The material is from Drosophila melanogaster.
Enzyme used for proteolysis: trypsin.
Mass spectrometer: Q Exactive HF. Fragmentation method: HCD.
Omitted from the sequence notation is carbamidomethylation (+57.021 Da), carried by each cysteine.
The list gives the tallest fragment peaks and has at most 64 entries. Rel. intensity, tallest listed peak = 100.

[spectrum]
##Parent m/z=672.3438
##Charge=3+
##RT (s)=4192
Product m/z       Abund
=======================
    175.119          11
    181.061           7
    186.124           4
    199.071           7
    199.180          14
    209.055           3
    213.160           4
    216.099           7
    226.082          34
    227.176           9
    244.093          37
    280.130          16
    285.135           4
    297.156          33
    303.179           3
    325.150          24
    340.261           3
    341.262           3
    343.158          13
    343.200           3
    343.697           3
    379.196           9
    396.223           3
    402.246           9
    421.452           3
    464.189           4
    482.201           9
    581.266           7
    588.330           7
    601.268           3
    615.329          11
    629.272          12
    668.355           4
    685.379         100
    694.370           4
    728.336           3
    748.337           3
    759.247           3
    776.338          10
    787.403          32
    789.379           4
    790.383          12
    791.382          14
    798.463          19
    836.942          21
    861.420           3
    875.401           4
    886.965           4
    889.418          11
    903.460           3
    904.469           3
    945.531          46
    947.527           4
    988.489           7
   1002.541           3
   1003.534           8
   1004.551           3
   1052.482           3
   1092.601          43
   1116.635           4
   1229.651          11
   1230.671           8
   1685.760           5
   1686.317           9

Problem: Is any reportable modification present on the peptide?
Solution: No, none to report.

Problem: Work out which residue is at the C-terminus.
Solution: The residue is arginine (R).

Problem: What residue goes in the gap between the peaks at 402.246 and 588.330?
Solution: The interval measures 186.084 and matches tryptophan (W), residue mass 186.079.

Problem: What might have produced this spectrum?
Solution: ENVVGEGTHFFIPWVQR
Reliability: high

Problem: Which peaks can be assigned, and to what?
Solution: 175.119 y1+, 303.179 y2+, 402.246 y3+, 588.330 y4+, 685.379 y5+, 798.463 y6+, 945.531 y7+, 1092.601 y8+, 1229.651 y9+, 615.329 y9++, 694.370 y11++, 787.403 y13++, 836.942 y14++, 244.093 b2+, 343.158 b3+, 668.355 y5-NH3+, 226.082 b2-H2O+, 325.150 b3-H2O+, 1052.482 b10-H2O+, 216.099 a2+, 285.135 int(HF)

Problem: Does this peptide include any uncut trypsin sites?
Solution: None present.

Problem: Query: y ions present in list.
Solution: y1, y2, y3, y4, y5, y6, y7, y8, y9, y11, y13 and y14.

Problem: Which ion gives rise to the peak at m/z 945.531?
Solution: That's y7+ at m/z 945.531, in other words the last 7 residues (FIPWVQR), charge 1+.